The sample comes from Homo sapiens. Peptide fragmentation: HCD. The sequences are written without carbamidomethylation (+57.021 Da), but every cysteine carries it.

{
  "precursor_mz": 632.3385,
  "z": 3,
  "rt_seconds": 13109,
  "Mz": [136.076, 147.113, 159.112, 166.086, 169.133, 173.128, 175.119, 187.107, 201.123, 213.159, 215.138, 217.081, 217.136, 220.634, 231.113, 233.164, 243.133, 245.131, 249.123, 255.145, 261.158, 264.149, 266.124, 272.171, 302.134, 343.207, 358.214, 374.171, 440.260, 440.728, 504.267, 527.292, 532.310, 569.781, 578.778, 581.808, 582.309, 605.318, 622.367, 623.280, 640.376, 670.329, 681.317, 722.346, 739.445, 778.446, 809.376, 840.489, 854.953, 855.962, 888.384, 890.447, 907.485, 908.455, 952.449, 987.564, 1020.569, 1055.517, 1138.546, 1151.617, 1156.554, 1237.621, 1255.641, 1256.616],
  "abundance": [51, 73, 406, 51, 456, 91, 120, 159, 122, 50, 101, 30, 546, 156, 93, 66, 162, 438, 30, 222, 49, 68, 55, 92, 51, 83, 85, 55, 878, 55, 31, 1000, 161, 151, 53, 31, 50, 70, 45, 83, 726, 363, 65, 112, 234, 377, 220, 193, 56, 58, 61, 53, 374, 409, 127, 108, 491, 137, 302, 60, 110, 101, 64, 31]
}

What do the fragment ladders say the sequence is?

For the precursor at m/z 632.3385 in charge state 3+, the neutral mass is 1893.994 Da.

y ions: C-terminus first, starting mass water plus a proton (19.018):
y1 175.119: +156.101 = R
y2 272.171: +97.052 = P
y3 343.207: +71.036 = A
y4 440.260: +97.053 = P
y5 527.292: +87.032 = S
y6 640.376: +113.084 = L/I
y7 739.445: +99.069 = V
y8 840.489: +101.044 = T
y9 987.564: +147.075 = F
How far from the last y ion to MH+? 907.44 = a gap that this step does not resolve

b ladder, starting at 1.007 for a proton, read from the N-terminus:
b2 187.107: +186.100 = possibly S + V (order not shown)
b3 302.134: +115.027 = D
b? 681.317: +379.183 = a gap that this step does not resolve
b? 809.376: +128.059 = Q
b? 1055.517: +246.141 = possibly F + V (order not shown)
b? 1156.554: +101.037 = T
b? 1255.641: +99.087 = V

Between the cleavages of b 809.376 and y 987.564, by the precursor mass: 99.07 = V

Reading, N- to C-terminus: <gap 186.100>D<gap 379.183>QVFTVLSPAPR (unresolved stretches are given as masses). Read L as L or I.

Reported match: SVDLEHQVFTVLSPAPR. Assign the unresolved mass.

Gap 186.100 -> SV (186.100)
Gap 379.183 -> LEH (379.186)
The peptide's calculated mass is 1893.995 Da.

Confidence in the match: secure
Peak identities: 159.11 a_2+ | 173.13 int. TV-CO | 175.12 y_1+ | 187.11 b_2+ | 201.12 int. TV | 213.16 int. VL | 215.14 int. LE-CO | 220.63 y_4++ | 231.11 int. FT-H2O | 243.13 int. LE | 249.12 int. FT | 255.15 y_2-NH3+ | 264.15 y_5++ | 266.12 int. HQ | 272.17 y_2+ | 302.13 b_3+ | 343.21 y_3+ | 440.26 y_4+ | 527.29 y_5+ | 569.78 b_10-H2O++ | 578.78 b_10++ | 622.37 y_6-H2O+ | 640.38 y_6+ | 681.32 b_6+ | 739.45 y_7+ | 809.38 b_7+ | 840.49 y_8+ | 854.95 y_15++ | 987.56 y_9+ | 1055.52 b_9+ | 1138.55 b_10-H2O+ | 1156.55 b_10+ | 1237.62 b_11-H2O+ | 1255.64 b_11+
Looks chimeric with: LMLEFVSNIAK, charge 2, m/z 632.85; its peaks: 147.11 y_1+ | 245.13 b_2+ | 358.21 b_3+ | 532.31 y_5+ | 778.45 y_7+ | 907.49 y_8+ | 1020.57 y_9+ | 1151.62 y_10+